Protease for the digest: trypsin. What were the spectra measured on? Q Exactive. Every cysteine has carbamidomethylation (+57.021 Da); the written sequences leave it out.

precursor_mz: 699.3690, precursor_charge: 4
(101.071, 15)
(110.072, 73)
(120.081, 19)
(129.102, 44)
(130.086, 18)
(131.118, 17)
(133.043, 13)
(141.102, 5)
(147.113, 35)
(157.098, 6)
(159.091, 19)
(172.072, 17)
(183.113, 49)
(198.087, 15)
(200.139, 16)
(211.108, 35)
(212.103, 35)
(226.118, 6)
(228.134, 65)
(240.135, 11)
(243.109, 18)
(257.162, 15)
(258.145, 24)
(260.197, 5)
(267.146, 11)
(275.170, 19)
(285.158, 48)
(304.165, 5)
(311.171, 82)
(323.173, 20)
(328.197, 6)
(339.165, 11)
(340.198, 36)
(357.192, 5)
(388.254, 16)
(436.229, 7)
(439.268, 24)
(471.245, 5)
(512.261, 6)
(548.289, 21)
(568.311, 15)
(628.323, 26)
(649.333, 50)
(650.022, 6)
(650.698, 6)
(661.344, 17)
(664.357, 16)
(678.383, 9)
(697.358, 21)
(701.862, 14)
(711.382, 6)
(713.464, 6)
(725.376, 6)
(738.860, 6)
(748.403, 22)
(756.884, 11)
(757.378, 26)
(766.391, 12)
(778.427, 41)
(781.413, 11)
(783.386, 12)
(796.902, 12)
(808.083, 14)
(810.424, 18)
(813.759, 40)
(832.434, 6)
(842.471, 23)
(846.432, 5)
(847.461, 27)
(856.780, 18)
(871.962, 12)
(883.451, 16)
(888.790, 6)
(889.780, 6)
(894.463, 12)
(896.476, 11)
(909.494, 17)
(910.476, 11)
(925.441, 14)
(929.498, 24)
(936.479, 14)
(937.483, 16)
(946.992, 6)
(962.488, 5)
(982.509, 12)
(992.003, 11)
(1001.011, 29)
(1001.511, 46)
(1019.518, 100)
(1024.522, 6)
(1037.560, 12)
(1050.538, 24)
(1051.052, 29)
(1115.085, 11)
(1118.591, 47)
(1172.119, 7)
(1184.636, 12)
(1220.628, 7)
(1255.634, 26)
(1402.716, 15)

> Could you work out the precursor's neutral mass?
From (m/z − 1.00728) × 4 we get 2793.447 Da.

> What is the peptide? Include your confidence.
LNGAPNKVEEIVQFHVGDVVTCLQK (prob. 99%)

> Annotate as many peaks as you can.
101.07: imm Q, 110.07: imm H, 120.08: imm F, 129.10: y1-H2O, 130.09: y1-NH3, 133.04: imm C(cam), 147.11: y1, 157.10: int VG, 172.07: int NG, 200.14: a2, 211.11: b2-NH3, 212.10: int PN, 226.12: int GAP, 228.13: b2, 243.11: int NGA, 257.16: a3, 258.15: y2-NH3, 267.15: b3-H2O, 275.17: y2, 285.16: b3, 339.17: b4-NH3, 340.20: int PNK, 388.25: y3, 439.27: int PNKV, 471.25: int VEEI, 512.26: int VQFH, 548.29: y4, 568.31: int PNKVE, 628.32: y11++, 649.33: y5, 701.86: y12++, 748.40: y6, 756.88: y13-H2O++, 757.38: y13-NH3++, 781.41: y20+++, 813.76: y21+++, 847.46: y7, 871.96: y15++, 883.45: b24+++, 894.46: y24+++, 936.48: y16++, 962.49: y8, 992.00: y17-H2O++, 1001.01: y17++, 1001.51: y9-H2O, 1019.52: y9, 1050.54: y18++, 1115.09: b21-H2O++, 1118.59: y10, 1255.63: y11, 1402.72: y12

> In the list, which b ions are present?
b2, b3 and b24.

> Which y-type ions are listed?
y1, y2, y3, y4, y5, y6, y7, y8, y9, y10, y11, y12, y15, y16, y17, y18, y20, y21 and y24.